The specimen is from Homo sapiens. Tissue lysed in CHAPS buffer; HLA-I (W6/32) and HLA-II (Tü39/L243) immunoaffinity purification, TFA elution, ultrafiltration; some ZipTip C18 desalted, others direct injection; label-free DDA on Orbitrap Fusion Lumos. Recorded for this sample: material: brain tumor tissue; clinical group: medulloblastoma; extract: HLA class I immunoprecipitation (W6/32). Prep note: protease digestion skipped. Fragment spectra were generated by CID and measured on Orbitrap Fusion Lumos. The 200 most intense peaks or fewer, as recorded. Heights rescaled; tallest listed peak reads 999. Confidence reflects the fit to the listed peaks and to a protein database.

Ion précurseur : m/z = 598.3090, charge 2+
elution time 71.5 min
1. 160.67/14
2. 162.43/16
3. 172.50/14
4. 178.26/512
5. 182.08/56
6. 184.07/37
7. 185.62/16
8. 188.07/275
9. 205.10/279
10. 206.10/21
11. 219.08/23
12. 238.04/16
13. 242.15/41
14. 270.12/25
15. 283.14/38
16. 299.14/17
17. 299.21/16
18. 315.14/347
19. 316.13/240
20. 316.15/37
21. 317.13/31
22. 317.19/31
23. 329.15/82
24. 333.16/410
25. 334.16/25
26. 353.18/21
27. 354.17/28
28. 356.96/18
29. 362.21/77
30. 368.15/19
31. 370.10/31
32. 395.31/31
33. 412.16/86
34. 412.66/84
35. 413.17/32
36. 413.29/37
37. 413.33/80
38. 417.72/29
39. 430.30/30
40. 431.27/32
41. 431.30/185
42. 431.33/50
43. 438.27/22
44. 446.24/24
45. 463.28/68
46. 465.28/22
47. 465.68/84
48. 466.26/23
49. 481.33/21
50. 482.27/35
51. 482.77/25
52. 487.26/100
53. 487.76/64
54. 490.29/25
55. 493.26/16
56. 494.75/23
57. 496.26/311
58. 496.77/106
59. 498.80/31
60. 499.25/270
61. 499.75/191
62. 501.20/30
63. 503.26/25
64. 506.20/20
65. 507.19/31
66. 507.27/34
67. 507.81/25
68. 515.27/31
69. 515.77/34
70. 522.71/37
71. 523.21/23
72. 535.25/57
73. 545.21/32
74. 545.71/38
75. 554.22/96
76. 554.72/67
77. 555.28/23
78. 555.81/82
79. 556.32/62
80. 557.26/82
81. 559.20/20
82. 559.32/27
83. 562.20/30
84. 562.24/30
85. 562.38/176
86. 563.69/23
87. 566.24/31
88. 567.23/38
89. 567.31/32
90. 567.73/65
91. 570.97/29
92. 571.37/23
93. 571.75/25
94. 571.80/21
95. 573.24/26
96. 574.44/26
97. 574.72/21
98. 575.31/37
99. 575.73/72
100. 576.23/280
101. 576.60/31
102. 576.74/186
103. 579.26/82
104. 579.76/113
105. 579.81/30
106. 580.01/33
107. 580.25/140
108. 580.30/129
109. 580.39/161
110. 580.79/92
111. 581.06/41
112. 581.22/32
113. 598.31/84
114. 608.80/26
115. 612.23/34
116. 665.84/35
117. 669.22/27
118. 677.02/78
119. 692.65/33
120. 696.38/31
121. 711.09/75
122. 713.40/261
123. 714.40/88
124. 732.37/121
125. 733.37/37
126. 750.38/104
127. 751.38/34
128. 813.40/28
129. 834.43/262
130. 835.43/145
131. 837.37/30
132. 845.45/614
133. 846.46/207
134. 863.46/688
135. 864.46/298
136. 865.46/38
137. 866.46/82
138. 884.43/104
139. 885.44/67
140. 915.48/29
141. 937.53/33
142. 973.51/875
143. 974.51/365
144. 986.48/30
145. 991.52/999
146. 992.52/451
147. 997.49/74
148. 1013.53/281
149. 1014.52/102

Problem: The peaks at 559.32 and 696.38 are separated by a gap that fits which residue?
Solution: Subtraction gives 137.06, which matches the residue mass of histidine (H) (137.06).

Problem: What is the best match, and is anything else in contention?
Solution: EELQHLLQW
P(correct): 99%

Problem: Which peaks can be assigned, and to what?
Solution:
y1 205.10
y1 isotope 206.10
LQ internal 242.15
y2-H2O 315.14
y2-NH3 316.13
y2-H2O isotope 316.15
y2-NH3 isotope 317.13
y2 333.16
y2 isotope 334.16
b3-H2O 354.17
y3 446.24
b8-H2O 2+ 487.26
b8-H2O 2+ isotope 487.76
b8 2+ 496.26
b8 2+ isotope 496.77
y4 559.32
parent 2+ 598.31
y5 696.38
b6-H2O 732.37
b6-H2O isotope 733.37
b6 750.38
b6 isotope 751.38
b7-H2O 845.45
b7-H2O isotope 846.46
b7 863.46
b7 isotope 864.46
y7 937.53
b8-H2O 973.51
b8-H2O isotope 974.51
b8 991.52
b8 isotope 992.52

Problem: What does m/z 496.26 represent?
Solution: Peak at m/z 496.26, assigned b8 2+: the first 8 residues (EELQHLLQ), charge 2+.

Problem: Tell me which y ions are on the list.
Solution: y1, y2, y3, y4, y5 and y7.

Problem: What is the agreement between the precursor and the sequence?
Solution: Theoretical m/z = 598.3089, thus error = +0.1 ppm.

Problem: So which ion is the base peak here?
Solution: m/z 991.52: b8, the first 8 residues (EELQHLLQ), charge 1+.